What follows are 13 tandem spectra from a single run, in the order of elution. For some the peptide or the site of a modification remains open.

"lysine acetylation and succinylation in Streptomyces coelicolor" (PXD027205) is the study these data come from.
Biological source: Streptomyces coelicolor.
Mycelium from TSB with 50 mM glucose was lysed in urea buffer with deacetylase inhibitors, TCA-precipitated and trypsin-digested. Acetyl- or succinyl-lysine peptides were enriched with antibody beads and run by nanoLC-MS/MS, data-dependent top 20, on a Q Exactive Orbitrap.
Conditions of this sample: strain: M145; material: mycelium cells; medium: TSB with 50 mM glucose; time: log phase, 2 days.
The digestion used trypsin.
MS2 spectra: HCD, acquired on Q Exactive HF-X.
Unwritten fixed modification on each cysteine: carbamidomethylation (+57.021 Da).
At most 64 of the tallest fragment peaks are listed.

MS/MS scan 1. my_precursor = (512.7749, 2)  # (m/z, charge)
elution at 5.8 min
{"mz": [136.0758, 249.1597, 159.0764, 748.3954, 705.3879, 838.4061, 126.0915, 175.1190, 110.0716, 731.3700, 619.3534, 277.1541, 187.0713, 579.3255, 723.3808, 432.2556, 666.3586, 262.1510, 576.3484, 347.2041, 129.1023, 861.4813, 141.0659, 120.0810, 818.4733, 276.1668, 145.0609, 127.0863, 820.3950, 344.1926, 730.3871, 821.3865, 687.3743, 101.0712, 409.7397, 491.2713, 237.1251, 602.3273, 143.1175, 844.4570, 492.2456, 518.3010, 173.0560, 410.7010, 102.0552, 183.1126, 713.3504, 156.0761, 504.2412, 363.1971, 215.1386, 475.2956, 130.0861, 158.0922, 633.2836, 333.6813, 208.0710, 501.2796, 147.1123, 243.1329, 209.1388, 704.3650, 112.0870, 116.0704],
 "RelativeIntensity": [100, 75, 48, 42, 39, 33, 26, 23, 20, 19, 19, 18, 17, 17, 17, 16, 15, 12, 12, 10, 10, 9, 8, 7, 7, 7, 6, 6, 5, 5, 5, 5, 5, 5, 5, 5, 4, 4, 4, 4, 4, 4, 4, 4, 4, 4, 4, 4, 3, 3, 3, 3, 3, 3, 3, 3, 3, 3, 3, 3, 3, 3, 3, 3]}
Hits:
1. YLETK(+43.01)ATR	strong
Interpreted peaks: 175.1190: y1; 276.1668: y2; 347.2041: y3; 518.3010: y4; 619.3534: y5; 748.3954: y6; 861.4813: y7; 277.1541: b2; 158.0922: y1-NH3; 501.2796: y4-NH3; 602.3273: y5-NH3; 730.3871: y6-H2O; 844.4570: y7-NH3; 731.3700: b6-H2O; 249.1597: a2; 215.1386: int LE-CO; 243.1329: int LE; 344.1926: int TK(+43.01)A; 102.0552: Imm-E; 112.0870: Imm-R-NH3; 136.0758: Imm-Y

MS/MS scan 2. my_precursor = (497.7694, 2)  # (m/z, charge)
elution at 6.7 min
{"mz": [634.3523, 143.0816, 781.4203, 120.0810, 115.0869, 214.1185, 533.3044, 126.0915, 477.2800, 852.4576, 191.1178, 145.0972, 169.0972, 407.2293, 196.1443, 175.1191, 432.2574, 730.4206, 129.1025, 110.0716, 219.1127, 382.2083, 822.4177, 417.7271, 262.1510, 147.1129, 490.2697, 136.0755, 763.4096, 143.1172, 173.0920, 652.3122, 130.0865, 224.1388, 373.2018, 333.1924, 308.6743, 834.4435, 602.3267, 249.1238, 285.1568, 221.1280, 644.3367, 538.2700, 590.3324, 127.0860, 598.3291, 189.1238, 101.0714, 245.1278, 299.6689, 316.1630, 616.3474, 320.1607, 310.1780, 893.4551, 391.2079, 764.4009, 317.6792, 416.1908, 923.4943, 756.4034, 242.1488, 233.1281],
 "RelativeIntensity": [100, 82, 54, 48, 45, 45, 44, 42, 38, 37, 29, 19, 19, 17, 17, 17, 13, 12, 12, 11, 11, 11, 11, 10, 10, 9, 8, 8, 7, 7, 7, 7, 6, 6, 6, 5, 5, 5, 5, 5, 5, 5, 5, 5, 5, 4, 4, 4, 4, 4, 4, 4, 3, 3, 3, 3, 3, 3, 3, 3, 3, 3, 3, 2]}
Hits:
1. AAAFTTK(+42.01)SR	very strong
Interpreted peaks: 175.1191: y1; 262.1510: y2; 432.2574: y3; 533.3044: y4; 634.3523: y5; 317.6792: y5++; 781.4203: y6; 852.4576: y7; 923.4943: y8; 143.0816: b2; 214.1185: b3; 245.1278: y2-NH3; 616.3474: y5-H2O; 308.6743: y5-H2O++; 763.4096: y6-H2O; 764.4009: y6-NH3; 382.2083: y6-H2O++; 834.4435: y7-H2O; 417.7271: y7-H2O++; 115.0869: a2; 191.1178: int AF-CO; 219.1127: int AF; 221.1280: int FT-CO; 249.1238: int FT; 320.1607: int AFT; 120.0810: Imm-F; 126.0915: Imm-K(ac)-NH3; 143.1172: Imm-K(ac)

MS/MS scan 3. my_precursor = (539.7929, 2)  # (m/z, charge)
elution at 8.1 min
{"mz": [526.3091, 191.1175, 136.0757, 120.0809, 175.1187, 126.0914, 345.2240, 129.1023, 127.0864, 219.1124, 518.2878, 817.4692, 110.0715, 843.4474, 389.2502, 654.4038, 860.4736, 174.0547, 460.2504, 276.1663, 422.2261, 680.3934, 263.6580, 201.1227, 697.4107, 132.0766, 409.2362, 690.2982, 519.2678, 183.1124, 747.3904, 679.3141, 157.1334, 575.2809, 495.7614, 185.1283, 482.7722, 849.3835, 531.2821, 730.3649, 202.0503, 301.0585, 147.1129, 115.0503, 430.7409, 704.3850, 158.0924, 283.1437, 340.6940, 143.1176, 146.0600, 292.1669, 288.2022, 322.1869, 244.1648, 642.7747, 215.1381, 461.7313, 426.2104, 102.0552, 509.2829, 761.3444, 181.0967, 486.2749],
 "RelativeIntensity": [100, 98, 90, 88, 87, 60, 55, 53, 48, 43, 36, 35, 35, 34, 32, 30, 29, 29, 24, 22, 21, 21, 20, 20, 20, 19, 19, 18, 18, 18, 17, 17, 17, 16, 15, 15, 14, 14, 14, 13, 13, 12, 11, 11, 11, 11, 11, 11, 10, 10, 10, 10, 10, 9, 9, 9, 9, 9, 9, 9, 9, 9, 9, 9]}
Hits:
1. AFYK(+43.01)HLTR	moderate
2. (+43.01)-AFYKHLTR	very weak
Interpreted peaks for the first candidate: 175.1187: y1; 276.1663: y2; 389.2502: y3; 526.3091: y4; 263.6580: y4++; 697.4107: y5; 860.4736: y6; 430.7409: y6++; 219.1124: b2; 158.0924: y1-NH3; 509.2829: y4-NH3; 340.6940: y5-NH3++; 843.4474: y6-NH3; 422.2261: y6-NH3++; 495.7614: y7-NH3++; 191.1175: a2; 531.2821: parent-NH3++; 215.1381: int LT; 110.0715: Imm-H; 120.0809: Imm-F; 136.0757: Imm-Y

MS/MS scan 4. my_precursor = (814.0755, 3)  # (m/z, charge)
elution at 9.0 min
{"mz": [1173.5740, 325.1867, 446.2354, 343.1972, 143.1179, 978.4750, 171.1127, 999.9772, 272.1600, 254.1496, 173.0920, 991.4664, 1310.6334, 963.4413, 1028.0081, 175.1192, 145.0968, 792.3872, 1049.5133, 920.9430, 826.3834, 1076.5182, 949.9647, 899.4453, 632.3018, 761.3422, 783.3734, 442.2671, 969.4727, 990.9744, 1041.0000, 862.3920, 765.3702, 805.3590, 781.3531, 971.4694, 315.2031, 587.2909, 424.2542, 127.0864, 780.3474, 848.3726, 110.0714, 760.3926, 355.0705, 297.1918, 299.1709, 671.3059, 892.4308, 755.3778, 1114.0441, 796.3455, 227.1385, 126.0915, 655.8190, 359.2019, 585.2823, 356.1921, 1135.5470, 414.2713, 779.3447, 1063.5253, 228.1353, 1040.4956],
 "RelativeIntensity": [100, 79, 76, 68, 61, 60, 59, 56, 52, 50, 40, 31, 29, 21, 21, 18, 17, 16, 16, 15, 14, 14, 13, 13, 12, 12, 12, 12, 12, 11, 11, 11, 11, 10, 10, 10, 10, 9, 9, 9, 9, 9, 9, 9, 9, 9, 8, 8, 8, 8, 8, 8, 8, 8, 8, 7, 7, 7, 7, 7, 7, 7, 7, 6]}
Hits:
1. AVTAVGTGSNTK(+43.01)HPLTTEADSPSR	moderate
Interpreted peaks: 175.1192: y1; 359.2019: y3; 446.2354: y4; 632.3018: y6; 761.3422: y7; 862.3920: y8; 963.4413: y9; 1076.5182: y10; 1173.5740: y11; 587.2909: y11++; 1310.6334: y12; 655.8190: y12++; 892.4308: y16++; 920.9430: y17++; 971.4694: y18++; 999.9772: y19++; 1049.5133: y20++; 1135.5470: y22++; 171.1127: b2; 272.1600: b3; 343.1972: b4; 442.2671: b5; 783.3734: y14-NH3++; 990.9744: y19-H2O++; 991.4664: y19-NH3++; 1040.4956: y20-H2O++; 1041.0000: y20-NH3++; 254.1496: b3-H2O; 325.1867: b4-H2O; 424.2542: b5-H2O; 143.1179: a2; 315.2031: a4; 414.2713: a5; 145.0968: int TA-CO; 173.0920: int TA; 228.1353: int AVG; 110.0714: Imm-H

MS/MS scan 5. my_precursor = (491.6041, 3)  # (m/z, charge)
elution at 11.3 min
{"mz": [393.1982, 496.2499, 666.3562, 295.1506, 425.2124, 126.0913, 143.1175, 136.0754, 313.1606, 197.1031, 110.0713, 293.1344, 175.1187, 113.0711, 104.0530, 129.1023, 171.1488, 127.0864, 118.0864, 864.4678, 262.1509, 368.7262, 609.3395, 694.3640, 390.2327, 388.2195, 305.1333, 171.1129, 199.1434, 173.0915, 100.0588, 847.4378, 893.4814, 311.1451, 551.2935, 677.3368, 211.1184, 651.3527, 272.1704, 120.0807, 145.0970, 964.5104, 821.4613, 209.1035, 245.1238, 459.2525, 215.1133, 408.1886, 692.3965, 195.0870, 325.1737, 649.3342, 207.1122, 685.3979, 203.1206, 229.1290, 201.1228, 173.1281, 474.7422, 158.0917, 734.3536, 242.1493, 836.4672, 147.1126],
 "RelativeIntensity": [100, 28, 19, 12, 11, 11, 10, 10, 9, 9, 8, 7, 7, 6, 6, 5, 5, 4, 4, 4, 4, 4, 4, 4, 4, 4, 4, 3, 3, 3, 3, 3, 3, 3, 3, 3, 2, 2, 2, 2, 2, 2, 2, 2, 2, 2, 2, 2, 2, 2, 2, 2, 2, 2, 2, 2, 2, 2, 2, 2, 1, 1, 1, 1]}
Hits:
1. LSK(+43.01)HAGGIGIAYSR	strong
Interpreted peaks: 175.1187: y1; 262.1509: y2; 425.2124: y3; 496.2499: y4; 609.3395: y5; 666.3562: y6; 836.4672: y8; 893.4814: y9; 964.5104: y10; 551.2935: y11++; 201.1228: b2; 694.3640: b7; 864.4678: b9; 158.0917: y1-NH3; 245.1238: y2-NH3; 408.1886: y3-NH3; 649.3342: y6-NH3; 677.3368: b7-NH3; 847.4378: b9-NH3; 173.1281: a2; 242.1493: int GIA; 110.0713: Imm-H; 136.0754: Imm-Y

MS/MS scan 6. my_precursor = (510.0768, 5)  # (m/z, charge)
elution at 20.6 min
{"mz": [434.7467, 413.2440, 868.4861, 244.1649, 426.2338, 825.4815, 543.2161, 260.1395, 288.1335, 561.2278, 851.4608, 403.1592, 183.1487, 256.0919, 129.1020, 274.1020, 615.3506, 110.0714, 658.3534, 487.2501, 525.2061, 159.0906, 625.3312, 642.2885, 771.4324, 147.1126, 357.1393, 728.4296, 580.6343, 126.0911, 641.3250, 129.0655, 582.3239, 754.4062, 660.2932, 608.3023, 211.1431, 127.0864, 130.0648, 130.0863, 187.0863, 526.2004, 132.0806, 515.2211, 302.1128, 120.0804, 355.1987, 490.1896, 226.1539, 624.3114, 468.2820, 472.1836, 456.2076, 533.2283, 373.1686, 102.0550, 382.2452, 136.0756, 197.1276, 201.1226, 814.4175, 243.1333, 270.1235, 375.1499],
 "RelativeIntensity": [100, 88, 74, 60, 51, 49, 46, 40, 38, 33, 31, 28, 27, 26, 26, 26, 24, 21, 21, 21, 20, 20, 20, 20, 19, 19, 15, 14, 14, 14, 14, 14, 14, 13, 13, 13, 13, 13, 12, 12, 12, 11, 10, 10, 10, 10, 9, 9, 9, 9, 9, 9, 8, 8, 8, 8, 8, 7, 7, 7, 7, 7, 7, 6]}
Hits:
1. APVISPEIIELHHDK(+42.01)HHAAYVK	very weak
Interpreted peaks: 147.1126: y1; 624.3114: y10++; 580.6343: y14+++; 468.2820: b5; 129.1020: y1-H2O; 130.0863: y1-NH3; 102.0550: Imm-E; 110.0714: Imm-H; 126.0911: Imm-K(ac)-NH3; 136.0756: Imm-Y

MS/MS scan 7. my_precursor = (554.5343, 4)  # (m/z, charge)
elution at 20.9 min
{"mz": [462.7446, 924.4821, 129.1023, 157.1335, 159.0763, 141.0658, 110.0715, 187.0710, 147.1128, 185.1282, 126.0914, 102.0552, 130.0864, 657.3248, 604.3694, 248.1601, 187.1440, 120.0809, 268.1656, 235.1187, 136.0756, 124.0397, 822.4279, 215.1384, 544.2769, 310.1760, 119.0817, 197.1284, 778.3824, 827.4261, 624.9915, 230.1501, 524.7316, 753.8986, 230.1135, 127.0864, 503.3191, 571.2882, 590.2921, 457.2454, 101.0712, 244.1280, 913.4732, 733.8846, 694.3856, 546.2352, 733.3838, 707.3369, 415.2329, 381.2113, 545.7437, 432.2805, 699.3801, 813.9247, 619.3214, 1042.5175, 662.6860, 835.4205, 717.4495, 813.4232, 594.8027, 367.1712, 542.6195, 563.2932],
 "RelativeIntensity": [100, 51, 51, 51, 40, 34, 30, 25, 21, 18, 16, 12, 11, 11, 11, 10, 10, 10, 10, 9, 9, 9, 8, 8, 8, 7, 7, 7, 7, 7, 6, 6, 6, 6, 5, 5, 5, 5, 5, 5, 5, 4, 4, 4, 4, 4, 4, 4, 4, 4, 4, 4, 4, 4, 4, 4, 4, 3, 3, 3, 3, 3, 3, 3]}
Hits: not identified

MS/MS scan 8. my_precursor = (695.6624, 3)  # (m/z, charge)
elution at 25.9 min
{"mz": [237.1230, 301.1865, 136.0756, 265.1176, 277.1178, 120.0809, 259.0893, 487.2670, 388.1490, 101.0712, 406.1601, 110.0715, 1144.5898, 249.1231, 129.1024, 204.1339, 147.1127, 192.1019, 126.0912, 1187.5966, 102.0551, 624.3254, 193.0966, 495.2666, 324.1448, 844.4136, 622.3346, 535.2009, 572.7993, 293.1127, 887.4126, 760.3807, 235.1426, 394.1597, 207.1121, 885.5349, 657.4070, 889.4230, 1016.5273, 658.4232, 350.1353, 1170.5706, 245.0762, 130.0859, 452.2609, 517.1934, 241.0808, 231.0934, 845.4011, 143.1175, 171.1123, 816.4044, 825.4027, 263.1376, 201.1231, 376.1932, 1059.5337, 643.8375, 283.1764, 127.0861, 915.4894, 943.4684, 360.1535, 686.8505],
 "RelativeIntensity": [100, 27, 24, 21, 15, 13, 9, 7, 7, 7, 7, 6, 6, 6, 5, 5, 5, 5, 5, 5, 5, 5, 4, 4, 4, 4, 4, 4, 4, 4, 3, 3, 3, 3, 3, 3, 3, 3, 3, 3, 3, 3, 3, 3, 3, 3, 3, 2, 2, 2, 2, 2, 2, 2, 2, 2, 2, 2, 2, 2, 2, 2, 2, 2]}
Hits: no peptide assigned

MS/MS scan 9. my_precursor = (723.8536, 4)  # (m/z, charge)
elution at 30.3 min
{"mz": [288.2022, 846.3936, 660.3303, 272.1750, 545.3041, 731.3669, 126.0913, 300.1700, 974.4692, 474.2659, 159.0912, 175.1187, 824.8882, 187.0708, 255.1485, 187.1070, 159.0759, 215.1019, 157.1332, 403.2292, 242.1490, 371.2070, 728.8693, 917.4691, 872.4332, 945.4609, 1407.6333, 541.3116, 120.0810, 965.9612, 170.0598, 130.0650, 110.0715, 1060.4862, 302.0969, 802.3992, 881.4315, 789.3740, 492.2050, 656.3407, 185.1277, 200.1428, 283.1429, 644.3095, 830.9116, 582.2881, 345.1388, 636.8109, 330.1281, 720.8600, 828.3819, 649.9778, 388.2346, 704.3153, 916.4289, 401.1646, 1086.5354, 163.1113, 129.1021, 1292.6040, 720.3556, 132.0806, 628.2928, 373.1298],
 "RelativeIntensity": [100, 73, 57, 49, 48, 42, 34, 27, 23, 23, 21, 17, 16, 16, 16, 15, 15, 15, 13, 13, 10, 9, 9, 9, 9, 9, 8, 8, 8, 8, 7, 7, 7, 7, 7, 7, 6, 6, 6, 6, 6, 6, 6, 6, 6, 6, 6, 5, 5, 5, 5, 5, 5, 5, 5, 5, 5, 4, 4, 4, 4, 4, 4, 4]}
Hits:
1. WLAK(+43.01)NGEGVHHIAFGTADVDADAADIR	strong
Interpreted peaks: 175.1187: y1; 288.2022: y2; 403.2292: y3; 474.2659: y4; 545.3041: y5; 660.3303: y6; 731.3669: y7; 846.3936: y8; 945.4609: y9; 1060.4862: y10; 300.1700: b2; 371.2070: b3; 636.8109: b11++; 728.8693: b13++; 830.9116: b15++; 974.4692: b18++; 828.3819: y8-H2O; 720.3556: b13-NH3++; 872.4332: b16-H2O++; 965.9612: b18-NH3++; 272.1750: a2; 157.1332: int LA-CO; 159.0759: int GT; 185.1277: int LA; 187.0708: int GE; 187.1070: int DV-CO; 215.1019: int DV; 302.0969: int DAD; 330.1281: int DVD; 345.1388: int GTAD; 401.1646: int ADVD; 110.0715: Imm-H; 120.0810: Imm-F; 159.0912: Imm-W; 720.8600: b13-NH3++ isotope

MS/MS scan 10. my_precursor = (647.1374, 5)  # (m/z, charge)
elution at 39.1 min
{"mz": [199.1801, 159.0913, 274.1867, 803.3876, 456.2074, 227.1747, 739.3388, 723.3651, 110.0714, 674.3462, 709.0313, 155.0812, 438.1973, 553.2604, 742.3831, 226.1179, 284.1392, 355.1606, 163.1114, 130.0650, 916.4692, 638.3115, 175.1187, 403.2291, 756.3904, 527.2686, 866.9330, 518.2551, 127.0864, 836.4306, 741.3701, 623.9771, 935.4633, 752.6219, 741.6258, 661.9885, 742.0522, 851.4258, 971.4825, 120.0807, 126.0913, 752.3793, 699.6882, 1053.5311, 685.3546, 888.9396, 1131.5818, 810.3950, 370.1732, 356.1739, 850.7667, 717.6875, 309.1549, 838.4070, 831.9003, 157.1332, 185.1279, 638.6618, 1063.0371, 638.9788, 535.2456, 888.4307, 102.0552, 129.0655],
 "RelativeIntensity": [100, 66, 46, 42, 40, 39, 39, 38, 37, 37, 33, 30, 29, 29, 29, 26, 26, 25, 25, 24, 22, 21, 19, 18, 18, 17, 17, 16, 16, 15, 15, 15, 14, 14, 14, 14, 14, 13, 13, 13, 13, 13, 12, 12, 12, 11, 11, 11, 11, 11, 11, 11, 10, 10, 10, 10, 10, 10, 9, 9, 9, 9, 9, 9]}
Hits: unknown

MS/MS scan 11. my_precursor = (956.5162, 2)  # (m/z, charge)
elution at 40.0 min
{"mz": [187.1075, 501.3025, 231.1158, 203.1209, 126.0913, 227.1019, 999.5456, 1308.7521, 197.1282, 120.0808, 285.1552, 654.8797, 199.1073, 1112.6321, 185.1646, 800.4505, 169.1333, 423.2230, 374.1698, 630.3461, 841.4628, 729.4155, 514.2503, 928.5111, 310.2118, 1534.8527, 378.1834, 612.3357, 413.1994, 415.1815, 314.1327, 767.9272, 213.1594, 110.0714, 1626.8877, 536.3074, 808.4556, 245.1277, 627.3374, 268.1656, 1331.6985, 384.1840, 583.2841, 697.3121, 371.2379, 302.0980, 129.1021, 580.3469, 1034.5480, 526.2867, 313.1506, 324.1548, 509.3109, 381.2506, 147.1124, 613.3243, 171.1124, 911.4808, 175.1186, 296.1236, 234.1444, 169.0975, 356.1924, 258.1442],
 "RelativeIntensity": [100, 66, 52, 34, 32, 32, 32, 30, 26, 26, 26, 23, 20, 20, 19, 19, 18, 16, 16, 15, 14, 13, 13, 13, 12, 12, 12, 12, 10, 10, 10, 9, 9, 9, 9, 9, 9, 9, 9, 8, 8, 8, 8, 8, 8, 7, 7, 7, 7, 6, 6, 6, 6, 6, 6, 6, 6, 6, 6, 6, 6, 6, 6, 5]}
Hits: none found

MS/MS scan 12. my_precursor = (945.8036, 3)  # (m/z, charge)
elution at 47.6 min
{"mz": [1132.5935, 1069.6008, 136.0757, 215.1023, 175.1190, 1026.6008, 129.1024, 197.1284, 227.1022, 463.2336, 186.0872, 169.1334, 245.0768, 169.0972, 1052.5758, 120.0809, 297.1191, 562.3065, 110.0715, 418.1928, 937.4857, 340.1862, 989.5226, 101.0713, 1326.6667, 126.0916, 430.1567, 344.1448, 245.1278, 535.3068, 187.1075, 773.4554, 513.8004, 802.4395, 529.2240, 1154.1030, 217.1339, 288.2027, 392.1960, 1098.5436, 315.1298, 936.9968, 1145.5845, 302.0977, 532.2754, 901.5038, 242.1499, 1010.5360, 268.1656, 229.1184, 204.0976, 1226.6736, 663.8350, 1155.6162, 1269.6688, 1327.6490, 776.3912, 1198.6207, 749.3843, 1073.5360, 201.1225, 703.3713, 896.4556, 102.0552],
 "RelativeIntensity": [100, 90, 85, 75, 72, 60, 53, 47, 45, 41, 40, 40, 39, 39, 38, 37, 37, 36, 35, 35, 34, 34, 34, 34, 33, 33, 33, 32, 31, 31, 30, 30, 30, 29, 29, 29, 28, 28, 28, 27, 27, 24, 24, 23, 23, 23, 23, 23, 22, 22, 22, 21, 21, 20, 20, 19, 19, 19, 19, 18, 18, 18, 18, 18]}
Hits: no peptide assigned

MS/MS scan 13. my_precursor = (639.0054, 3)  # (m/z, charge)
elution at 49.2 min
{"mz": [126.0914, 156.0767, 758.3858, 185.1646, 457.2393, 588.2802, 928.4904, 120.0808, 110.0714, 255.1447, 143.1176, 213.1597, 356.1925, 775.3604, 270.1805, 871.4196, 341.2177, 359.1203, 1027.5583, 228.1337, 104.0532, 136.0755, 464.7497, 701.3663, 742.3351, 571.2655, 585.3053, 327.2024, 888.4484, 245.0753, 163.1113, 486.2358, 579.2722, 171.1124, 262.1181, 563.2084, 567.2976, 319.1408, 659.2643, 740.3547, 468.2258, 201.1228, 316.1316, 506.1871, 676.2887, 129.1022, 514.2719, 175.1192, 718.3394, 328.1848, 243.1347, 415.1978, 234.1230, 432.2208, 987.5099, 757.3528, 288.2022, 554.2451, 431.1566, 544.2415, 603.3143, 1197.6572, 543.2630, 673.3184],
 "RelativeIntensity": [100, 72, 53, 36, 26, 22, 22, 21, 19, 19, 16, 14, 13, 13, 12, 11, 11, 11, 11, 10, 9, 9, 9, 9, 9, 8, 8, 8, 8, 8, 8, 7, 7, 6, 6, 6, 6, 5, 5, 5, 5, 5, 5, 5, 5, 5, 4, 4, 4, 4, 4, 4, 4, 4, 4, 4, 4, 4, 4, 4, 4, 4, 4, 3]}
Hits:
1. VLDENFGIVK(+42.01)GLMTTVH	very strong
Interpreted peaks: 156.0767: y1; 255.1447: y2; 356.1925: y3; 457.2393: y4; 588.2802: y5; 701.3663: y6; 758.3858: y7; 928.4904: y8; 464.7497: y8++; 1027.5583: y9; 1197.6572: y11; 213.1597: b2; 328.1848: b3; 571.2655: b5; 718.3394: b6; 775.3604: b7; 888.4484: b8; 987.5099: b9; 554.2451: b5-NH3; 757.3528: b7-H2O; 871.4196: b8-NH3; 185.1646: a2; 171.1124: int GI; 201.1228: int TV; 228.1337: int K(+42.01)G; 234.1230: int NF-CO; 245.0753: int DE; 262.1181: int NF; 270.1805: int VK(+42.01); 319.1408: int NFG; 327.2024: int VK(+42.01)G; 341.2177: int K(+42.01)GL; 359.1203: int DEN; 432.2208: int NFGI; 506.1871: int DENF; 104.0532: Imm-M; 110.0714: Imm-H; 120.0808: Imm-F; 126.0914: Imm-K(ac)-NH3; 143.1176: Imm-K(ac)